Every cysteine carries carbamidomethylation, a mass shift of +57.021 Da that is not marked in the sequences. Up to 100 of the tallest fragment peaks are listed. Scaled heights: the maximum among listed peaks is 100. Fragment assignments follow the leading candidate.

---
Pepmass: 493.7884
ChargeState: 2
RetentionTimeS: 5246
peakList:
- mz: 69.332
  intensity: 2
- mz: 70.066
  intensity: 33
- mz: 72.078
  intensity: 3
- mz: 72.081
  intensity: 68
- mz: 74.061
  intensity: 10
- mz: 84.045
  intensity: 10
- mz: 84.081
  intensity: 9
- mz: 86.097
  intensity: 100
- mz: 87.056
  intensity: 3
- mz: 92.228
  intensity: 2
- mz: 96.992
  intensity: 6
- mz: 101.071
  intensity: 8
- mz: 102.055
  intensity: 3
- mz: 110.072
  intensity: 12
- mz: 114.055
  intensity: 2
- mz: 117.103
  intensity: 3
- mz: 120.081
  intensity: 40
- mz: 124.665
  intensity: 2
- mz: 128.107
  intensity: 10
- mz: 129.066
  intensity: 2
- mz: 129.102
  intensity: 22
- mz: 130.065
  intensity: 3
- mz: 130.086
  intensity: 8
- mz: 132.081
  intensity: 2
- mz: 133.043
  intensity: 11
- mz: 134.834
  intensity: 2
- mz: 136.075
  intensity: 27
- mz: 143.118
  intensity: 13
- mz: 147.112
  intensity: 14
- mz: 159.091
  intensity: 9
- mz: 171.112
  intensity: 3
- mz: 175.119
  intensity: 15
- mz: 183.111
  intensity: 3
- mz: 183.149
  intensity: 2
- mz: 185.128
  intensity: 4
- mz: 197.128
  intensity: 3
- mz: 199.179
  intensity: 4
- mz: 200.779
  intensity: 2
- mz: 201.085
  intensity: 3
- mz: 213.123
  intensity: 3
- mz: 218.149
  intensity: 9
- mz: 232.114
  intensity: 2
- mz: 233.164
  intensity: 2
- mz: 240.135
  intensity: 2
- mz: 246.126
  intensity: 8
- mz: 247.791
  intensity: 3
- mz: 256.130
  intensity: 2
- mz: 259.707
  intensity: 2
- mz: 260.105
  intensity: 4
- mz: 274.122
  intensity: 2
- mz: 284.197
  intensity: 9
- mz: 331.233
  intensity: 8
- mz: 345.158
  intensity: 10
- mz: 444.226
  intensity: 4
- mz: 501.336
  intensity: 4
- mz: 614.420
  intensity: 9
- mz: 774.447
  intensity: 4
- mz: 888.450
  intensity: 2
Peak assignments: y1 = 147.112, y2 = 218.149, y3 = 331.233, y5 = 501.336, y6 = 614.420, y7 = 774.447, b1 = 114.055, b2 = 213.123, y1-H2O = 129.102, y1-NH3 = 130.086, a2 = 185.128, a3 = 345.158, AV-CO internal = 143.118, AV internal = 171.112, CI-CO internal = 246.126, VC internal = 260.105, CI internal = 274.122, IAV internal = 284.197, VCIA internal = 444.226, imm. V = 72.081, imm. K-NH3 = 84.081, imm. L/I = 86.097, imm. C(cam) = 133.043
Likeliest peptide: (+42.01)-AVCIAVIAK (0.99)
PTMs: acetylation on the N-terminus
Bond coverage: 7 of 8
Residues the ladder does not order: A5-V6

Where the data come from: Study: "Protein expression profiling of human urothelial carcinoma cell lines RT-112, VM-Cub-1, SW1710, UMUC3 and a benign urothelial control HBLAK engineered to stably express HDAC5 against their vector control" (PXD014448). Taxonomy: Homo sapiens. Experimental condition: strain: VM-CUB-1; material: cultured cells; genotype: empty vector control; health: urothelial carcinoma; medium: DMEM GlutaMAX with 10% fetal calf serum. Digestion protease: trypsin. Which instrument and fragmentation? Q Exactive and HCD.